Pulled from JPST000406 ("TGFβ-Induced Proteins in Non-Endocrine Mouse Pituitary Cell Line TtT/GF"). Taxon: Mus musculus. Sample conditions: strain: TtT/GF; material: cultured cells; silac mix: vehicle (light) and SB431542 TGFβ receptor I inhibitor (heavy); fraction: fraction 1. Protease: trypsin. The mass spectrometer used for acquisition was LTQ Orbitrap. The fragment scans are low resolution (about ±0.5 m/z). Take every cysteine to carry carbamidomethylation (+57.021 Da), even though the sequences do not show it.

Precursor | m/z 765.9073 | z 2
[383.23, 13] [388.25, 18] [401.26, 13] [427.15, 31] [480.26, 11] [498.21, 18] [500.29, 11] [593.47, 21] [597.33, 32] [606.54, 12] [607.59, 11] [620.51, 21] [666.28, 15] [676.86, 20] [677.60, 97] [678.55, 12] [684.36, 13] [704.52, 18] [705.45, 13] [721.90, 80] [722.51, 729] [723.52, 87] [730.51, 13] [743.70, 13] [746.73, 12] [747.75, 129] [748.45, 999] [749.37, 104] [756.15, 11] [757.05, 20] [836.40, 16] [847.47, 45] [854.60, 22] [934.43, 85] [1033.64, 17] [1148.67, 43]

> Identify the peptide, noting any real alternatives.
APDVDVSVAGPDAALK[+6.0201] (very high)

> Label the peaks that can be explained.
597.33 [b6], 620.51 [y6], 677.60 [y7], 678.55 [y7 M+1], 748.45 [y8], 749.37 [y8 M+1], 847.47 [y9], 854.60 [b9], 934.43 [y10], 1148.67 [y12]

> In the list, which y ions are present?
y6, y7, y8, y9, y10 and y12.

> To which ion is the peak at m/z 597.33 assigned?
The m/z 597.33 peak is b6, meaning the first 6 residues (APDVDV), charge 1+.

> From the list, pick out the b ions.
b6 and b9.